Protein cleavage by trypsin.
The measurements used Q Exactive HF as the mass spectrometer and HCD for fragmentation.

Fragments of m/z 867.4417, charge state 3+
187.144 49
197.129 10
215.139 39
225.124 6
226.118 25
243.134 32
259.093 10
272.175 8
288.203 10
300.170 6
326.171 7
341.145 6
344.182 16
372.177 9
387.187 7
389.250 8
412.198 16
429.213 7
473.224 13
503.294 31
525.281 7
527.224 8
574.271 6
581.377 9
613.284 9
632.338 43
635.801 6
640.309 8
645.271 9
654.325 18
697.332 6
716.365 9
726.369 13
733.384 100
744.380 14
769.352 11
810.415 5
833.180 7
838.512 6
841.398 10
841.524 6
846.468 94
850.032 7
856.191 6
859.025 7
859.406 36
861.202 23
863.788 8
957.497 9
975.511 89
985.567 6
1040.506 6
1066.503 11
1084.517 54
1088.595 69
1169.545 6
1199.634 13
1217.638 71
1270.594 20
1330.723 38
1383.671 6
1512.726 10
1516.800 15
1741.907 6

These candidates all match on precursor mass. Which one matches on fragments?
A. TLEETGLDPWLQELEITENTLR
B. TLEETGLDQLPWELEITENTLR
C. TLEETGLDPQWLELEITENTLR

C

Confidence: high
Fragment ions:
- a2, 187.144
- b2-H2O, 197.129
- b2, 215.139
- internal-LE-H2O, 225.124
- internal-PQ, 226.118
- internal-LE, 243.134
- internal-EE, 259.093
- internal-WL-CO, 272.175
- y2, 288.203
- internal-WL, 300.170
- b3-H2O, 326.171
- internal-DPQ, 341.145
- b3, 344.182
- internal-LEE, 372.177
- internal-TGLD, 387.187
- y3, 389.250
- internal-PQW, 412.198
- internal-WLE, 429.213
- b4, 473.224
- y4, 503.294
- internal-PQWL, 525.281
- internal-DPQW, 527.224
- b5, 574.271
- b6-H2O, 613.284
- y5, 632.338
- internal-PQWLE, 654.325
- y6-NH3, 716.365
- b7-H2O, 726.369
- y6, 733.384
- b7, 744.380
- b8-H2O, 841.398
- y7, 846.468
- b8, 859.406
- y8-H2O, 957.497
- y8, 975.511
- b10-H2O, 1066.503
- b10, 1084.517
- y9, 1088.595
- y10-H2O, 1199.634
- y10, 1217.638
- b11, 1270.594
- y11, 1330.723
- b12, 1383.671
- b13, 1512.726
- y12, 1516.800
- y14, 1741.907